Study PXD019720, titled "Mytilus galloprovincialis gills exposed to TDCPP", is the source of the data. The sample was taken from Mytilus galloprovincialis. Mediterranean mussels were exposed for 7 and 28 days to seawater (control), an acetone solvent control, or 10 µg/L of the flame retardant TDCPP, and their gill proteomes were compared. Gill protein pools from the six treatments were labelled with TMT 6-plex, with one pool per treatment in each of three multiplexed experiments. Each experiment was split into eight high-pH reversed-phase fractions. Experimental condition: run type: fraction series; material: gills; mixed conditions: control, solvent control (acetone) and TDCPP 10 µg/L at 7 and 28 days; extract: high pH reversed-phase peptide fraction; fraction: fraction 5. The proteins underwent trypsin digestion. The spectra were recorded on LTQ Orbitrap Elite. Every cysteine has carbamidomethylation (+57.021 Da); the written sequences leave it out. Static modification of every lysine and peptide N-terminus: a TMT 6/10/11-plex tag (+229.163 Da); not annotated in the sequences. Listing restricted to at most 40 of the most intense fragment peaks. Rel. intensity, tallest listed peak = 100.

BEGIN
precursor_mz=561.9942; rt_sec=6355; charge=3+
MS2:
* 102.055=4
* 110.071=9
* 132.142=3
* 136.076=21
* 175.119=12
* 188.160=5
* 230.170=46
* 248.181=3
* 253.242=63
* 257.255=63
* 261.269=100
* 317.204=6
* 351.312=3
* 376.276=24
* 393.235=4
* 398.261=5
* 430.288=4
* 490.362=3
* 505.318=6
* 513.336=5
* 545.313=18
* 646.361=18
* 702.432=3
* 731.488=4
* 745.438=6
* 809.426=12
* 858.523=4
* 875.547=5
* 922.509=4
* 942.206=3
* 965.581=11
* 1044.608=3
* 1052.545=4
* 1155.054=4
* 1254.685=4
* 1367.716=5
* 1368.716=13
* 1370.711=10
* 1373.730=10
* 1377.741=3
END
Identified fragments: 175.119: y1, 875.547: y5, 1254.685: y8, 317.204: b1, 430.288: b2, 545.313: b3, 646.361: b4, 809.426: b5, 922.509: b6, 745.438: y4-NH3, 858.523: y5-NH3, 102.055: immonium E, 136.076: immonium Y, 230.170: cleaved tag
Putative IDs:
* SLDTYLETKR (confidence 0.99)
Mods: only the fixed ones
Formula: C69[13C]8H128N16[15N]2O23
Theoretical neutral mass: 1682.9609 Da
Precursor mass error: -0.1 ppm
Intensity explained: 30%
Cleavages seen: 7 of 9
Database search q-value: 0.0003
Order taken from the database: E7-K9